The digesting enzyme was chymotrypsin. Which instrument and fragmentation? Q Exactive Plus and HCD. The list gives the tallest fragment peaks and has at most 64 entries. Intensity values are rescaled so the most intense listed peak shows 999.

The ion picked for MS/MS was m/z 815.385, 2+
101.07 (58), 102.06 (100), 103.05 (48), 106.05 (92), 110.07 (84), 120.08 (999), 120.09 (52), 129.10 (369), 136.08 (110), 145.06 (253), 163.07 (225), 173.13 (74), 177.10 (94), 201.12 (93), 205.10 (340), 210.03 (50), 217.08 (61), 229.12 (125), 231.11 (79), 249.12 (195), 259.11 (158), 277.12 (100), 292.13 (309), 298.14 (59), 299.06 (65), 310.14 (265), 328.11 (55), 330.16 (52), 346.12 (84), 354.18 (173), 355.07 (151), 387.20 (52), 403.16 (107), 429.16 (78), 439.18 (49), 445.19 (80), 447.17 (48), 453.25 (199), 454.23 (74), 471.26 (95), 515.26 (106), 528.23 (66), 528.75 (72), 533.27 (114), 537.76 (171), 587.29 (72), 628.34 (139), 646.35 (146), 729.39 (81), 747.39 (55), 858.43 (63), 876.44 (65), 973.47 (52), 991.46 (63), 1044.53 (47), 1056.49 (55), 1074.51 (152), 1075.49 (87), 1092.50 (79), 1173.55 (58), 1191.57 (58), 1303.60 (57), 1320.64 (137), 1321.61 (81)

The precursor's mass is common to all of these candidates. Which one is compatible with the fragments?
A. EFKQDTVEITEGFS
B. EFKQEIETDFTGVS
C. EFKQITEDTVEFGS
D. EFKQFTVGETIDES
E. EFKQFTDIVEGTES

Chosen: C (EFKQITEDTVEFGS).

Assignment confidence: confident
Annotation:
101.07	immonium Q
102.06	a1+
106.05	y1+
120.08	immonium F
145.06	y2-H2O+
163.07	y2+
173.13	int TV-CO
177.10	int FG-CO
201.12	int TV
205.10	int FG
217.08	int DT
229.12	int VE
249.12	a2+
259.11	b2-H2O+
277.12	b2+
292.13	y3-H2O+
310.14	y3+
328.11	int TED-H2O
330.16	int TVE
346.12	int TED
387.20	b3-H2O+
439.18	y4+
445.19	int EDTV
447.17	int TEDT
515.26	b4-H2O+
533.27	b4+
537.76	b9-H2O++
587.29	b10-H2O++
628.34	b5-H2O+
646.35	b5+
729.39	b6-H2O+
747.39	b6+
858.43	b7-H2O+
876.44	b7+
973.47	b8-H2O+
991.46	b8+
1074.51	b9-H2O+
1075.49	b9-NH3+
1092.50	b9+
1191.57	b10+
1303.60	b11-NH3+
1320.64	b11+